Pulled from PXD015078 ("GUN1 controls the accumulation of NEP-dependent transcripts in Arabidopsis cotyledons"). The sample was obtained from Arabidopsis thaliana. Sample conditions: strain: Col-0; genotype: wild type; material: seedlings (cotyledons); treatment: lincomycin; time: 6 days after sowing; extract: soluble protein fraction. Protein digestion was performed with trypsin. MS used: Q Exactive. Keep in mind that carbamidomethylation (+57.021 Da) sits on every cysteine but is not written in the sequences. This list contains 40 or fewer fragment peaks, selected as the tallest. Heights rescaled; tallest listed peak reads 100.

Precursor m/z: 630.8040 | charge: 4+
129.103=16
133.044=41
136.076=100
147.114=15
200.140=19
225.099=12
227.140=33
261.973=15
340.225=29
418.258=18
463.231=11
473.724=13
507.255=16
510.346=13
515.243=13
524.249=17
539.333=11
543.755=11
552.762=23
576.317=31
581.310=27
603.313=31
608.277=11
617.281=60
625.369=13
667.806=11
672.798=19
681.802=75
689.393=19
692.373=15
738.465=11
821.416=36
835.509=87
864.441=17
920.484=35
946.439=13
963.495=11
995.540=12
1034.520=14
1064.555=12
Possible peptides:
- HSVLHDQETGEEYCPLDHLIK	confident
Mods: only the fixed ones
Molecular formula: C109H166N30O37S
Calculated mass: 2519.1751 Da
Mass error: +4.7 ppm
Matched intensity: 64%
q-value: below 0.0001
Observed mass: 2519.187 Da
Residues whose order the peaks leave open: H1-S2, V3-E8, H18-I20
Fragment annotation:
129.103=16 = y1-H2O
133.044=41 = imm(C(cam))
136.076=100 = imm(Y)
147.114=15 = y1
200.140=19 = ?
225.099=12 = b2
227.140=33 = ?
261.973=15 = ?
340.225=29 = ?
418.258=18 = y7++
463.231=11 = int. PLDH
473.724=13 = b8++
507.255=16 = ?
510.346=13 = y4
515.243=13 = b9-H2O++
524.249=17 = b9++
539.333=11 = ?
543.755=11 = b10-H2O++
552.762=23 = b10++
576.317=31 = int. PLDHL
581.310=27 = ?
603.313=31 = ?
608.277=11 = b11-H2O++
617.281=60 = b11++
625.369=13 = y5
667.806=11 = ?
672.798=19 = b12-H2O++
681.802=75 = b12++
689.393=19 = ?
692.373=15 = ?
738.465=11 = y6
821.416=36 = ?
835.509=87 = y7
864.441=17 = ?
920.484=35 = ?
946.439=13 = b8
963.495=11 = ?
995.540=12 = y8
1034.520=14 = ?
1064.555=12 = ?